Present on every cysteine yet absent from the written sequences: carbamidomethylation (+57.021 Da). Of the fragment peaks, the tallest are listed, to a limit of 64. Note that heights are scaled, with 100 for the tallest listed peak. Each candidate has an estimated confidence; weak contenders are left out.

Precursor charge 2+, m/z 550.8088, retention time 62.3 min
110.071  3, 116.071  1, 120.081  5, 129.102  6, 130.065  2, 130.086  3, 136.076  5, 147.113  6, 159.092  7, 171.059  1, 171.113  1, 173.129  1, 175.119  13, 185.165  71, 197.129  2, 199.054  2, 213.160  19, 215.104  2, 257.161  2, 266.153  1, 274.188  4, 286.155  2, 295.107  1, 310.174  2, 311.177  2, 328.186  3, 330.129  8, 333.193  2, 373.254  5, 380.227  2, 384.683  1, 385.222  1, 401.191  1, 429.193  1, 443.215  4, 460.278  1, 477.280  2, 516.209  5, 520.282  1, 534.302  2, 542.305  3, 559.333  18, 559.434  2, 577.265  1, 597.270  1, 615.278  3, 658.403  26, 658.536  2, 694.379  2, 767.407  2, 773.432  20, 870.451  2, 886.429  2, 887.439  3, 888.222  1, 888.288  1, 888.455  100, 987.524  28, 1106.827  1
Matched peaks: 159.092 = imm(W), 175.119 = y1, 185.165 = a2, 213.160 = b2, 215.104 = int. VD, 257.161 = y2-NH3, 274.188 = y2, 286.155 = int. VW, 310.174 = b3-H2O, 328.186 = b3, 330.129 = int. VDD, 373.254 = y3, 385.222 = int. VWV, 443.215 = b4, 516.209 = int. DDVW, 559.333 = y4, 658.403 = y5, 773.432 = y6, 870.451 = y7-H2O, 888.455 = y7, 987.524 = y8
Match: IVDDVWVVR
ID confidence: 99%
Competing matches: none
Molecular formula: C51H81N13O14; Monoisotopic mass: 1099.6026 Da; Precursor error: +0.4 ppm; Explained intensity: 81%; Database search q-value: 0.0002; Protein's organism: Homo sapiens; Observed mass: 1099.603 Da; Order not shown by the fragments: none

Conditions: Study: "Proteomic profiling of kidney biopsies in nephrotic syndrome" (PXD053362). organism=Homo sapiens. For digestion, trypsin was used. Instrument: Orbitrap Exploris 480, HCD.